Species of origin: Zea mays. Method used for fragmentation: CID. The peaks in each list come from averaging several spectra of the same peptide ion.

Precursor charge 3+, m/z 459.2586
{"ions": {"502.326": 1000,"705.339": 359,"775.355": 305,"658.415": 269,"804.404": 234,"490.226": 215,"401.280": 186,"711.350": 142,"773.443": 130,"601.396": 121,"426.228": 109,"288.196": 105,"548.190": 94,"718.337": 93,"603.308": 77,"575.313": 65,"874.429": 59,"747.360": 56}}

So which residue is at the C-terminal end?
Arginine, i.e. R.

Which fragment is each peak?
y2 +LR 288.20
y3 +I 401.28
y4 +T 502.33
y5 +V 601.40
y6 +G 658.42
y7 +D 773.44
b4 490.23
b5 +L 603.31
b6 +D 718.34
b7 +G 775.36
b8 +V 874.43
b4-CH4SO 426.23
b7-CH4SO 711.35
a5 575.31
a7 747.36

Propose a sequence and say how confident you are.
KVDM[Oxidation]LDGVTILR, probability 99%

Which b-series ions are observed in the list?
b4, b5, b6, b7 and b8.